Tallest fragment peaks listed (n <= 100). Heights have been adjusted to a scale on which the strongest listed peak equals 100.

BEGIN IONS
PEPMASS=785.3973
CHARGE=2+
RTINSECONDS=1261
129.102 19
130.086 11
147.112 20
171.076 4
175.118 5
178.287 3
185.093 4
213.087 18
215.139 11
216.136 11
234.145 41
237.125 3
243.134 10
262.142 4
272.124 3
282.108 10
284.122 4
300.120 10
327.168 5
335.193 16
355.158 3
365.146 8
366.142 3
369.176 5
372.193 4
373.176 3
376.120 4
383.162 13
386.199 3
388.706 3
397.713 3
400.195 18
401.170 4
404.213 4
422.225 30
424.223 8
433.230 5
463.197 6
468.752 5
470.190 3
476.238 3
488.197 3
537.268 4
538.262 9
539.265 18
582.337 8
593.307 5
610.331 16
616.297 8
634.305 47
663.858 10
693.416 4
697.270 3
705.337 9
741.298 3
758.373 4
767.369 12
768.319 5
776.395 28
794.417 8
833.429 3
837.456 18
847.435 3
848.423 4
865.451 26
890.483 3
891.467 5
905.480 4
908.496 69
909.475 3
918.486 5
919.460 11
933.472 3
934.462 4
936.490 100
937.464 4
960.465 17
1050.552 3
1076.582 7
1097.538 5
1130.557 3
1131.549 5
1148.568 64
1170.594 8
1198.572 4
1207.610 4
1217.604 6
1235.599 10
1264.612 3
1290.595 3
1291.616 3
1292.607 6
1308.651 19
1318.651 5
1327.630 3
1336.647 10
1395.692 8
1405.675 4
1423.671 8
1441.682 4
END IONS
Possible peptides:
#1 QDRPLPSAAPDSTSK (0.99)
Modifications: none; Calculated monoisotopic mass: 1568.7794 Da; Share of listed intensity explained: 79%; Bonds covered: 10 of 14; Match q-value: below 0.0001; Source protein: Sterol O-acyltransferase 2 (Soat2, O88908); Location: 77-91; Organism: Mus musculus
Peak assignments:
936.490	b(9)
908.496	a(9)
1148.568	b(11)
634.305	y(6)
234.145	y(2)
422.225	y(4)
776.395	parent-H2O^2
865.451	b(8)
147.112	y(1)
129.102	y(1)-H2O
1308.651	a(13)
213.087	internal PD
837.456	a(8)
400.195	b(3)
960.465	y(10)
610.331	b(5)
335.193	y(3)
383.162	b(3)-NH3
130.086	y(1)-NH3
216.136	y(2)-H2O
919.460	b(9)-NH3
282.108	internal PDS-H2O
300.120	internal PDS
663.858	y(13)^2
1235.599	b(12)
1336.647	b(13)
705.337	y(7)
1170.594	y(12)
794.417	b(7)
616.297	y(6)-H2O
1423.671	b(14)
582.337	a(5)
424.223	b(8)-H2O^2
1395.692	a(14)
1217.604	b(12)-H2O
433.230	b(8)^2
1131.549	b(11)-NH3
918.486	b(9)-H2O
327.168	internal PSAA
1318.651	b(13)-H2O
468.752	b(9)^2
593.307	b(5)-NH3
758.373	y(8)-H2O
1207.610	a(12)
848.423	b(8)-NH3
401.170	internal PDST
404.213	y(4)-H2O
284.122	internal APD
185.093	internal PS
1405.675	b(14)-H2O
388.706	b(7)-H2O^2
847.435	b(8)-H2O
1130.557	b(11)-H2O
397.713	b(7)^2
488.197	internal PDSTS

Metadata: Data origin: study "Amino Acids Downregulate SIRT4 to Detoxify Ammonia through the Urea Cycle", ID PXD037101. Biological source: Mus musculus. The sample: material: liver; extract: carbamyl-lysine peptide immunoenrichment. The sample was digested using trypsin. Instrument: Orbitrap Fusion Lumos; fragmentation: HCD.